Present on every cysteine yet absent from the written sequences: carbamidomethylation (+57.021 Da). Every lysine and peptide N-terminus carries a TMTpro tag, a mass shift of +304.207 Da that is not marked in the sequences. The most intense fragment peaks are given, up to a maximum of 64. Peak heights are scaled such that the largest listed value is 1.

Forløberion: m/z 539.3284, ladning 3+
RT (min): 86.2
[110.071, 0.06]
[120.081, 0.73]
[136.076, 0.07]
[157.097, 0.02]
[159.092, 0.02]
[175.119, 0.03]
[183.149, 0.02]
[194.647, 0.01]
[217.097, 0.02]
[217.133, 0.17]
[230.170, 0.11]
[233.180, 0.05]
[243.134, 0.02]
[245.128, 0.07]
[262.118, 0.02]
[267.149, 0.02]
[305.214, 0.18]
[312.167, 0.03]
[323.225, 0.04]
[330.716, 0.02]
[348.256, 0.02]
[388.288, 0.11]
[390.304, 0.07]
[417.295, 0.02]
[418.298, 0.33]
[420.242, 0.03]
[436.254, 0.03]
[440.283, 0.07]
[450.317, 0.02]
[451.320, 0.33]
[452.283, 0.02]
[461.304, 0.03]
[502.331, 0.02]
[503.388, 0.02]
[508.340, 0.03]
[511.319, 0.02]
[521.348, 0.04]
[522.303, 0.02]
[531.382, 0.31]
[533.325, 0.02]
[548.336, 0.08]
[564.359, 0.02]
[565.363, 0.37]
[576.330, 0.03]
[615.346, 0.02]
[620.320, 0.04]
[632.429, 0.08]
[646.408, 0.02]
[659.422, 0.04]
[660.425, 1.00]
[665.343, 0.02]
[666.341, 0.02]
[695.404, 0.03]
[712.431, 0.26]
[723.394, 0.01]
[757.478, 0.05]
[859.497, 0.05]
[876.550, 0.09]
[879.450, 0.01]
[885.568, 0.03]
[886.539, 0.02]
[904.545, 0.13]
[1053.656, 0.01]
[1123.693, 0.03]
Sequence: LIEPFFNK
Match confidence: 99%
PTMs: only the fixed ones
Elemental formula: C66[13C]14H124N12[15N]4O18
Calculated monoisotopic mass: 1614.9631 Da
Precursor error: +0.2 ppm
Intensity explained: 77%
Bond coverage: 7 of 7
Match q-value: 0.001
Neutral mass: 1614.963 Da
Peak labels: 120.08 (imm F), 217.13 (internal-PF-CO), 243.13 (internal-IE), 245.13 (internal-PF), 262.12 (internal-FN), 305.21 (intact tag), 390.30 (a_1), 418.30 (b_1), 451.32 (y_1), 503.39 (a_2), 531.38 (b_2), 533.33 (prec-H2O+++), 548.34 (y_2-NH3), 565.36 (y_2), 632.43 (a_3), 660.43 (b_3), 695.40 (y_3-NH3), 712.43 (y_3), 757.48 (b_4), 859.50 (y_4), 876.55 (a_5), 886.54 (b_5-H2O), 904.55 (b_5)

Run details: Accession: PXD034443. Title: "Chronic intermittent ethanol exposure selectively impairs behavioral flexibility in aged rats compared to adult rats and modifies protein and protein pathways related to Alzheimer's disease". The sample is from Rattus norvegicus. The sample: material: hippocampus; time: young adult (8 weeks old at start); tmt mix: ethanol gavage and water gavage rats; fraction: 19. The enzyme used for digestion was trypsin. MS used: Q Exactive HF.